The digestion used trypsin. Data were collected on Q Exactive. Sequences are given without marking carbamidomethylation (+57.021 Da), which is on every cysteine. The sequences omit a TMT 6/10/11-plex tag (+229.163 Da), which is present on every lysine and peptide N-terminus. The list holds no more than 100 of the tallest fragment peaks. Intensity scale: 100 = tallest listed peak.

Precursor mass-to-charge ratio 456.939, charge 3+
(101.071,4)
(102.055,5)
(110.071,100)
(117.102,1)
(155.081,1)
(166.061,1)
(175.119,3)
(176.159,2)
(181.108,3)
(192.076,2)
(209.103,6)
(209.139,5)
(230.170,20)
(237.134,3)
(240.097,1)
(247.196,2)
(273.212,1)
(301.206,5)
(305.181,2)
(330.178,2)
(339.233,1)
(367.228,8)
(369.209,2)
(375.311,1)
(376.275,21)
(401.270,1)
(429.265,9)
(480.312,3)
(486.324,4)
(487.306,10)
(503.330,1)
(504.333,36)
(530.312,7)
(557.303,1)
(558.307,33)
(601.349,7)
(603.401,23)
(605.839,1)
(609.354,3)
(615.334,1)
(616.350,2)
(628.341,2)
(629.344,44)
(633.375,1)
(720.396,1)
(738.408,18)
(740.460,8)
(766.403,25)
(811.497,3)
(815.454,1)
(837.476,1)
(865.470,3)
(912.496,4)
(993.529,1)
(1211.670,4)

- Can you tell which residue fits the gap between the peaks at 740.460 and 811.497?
  Gap: 71.037 | Match: alanine (A) | Residue mass: 71.037

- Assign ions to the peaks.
  y1 +K 376.28, y2 +Q 504.33, y3 +V 603.40, y4 +H 740.46, y5 +A 811.50, b1 +A 301.21, b2 +Q 429.27, b3 +E 558.31, b4 +A 629.34, b5 +H 766.40, b6 +V 865.47, b7 +Q 993.53, y2-18 486.32, y2-17 487.31, a1 273.21, a2 401.27, a3 530.31, a4 601.35, a5 738.41, a6 837.48, int AH-28 181.11, int AH 209.10, int HV-28 209.14, int HV 237.13, imm(Q) 101.07, imm(E) 102.06, imm(H) 110.07, tag ion 230.17

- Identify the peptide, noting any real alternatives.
  1. AQEAHVQK: almost certain, 99%

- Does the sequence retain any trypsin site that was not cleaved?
  Zero.

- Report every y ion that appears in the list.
  y1, y2, y3, y4 and y5.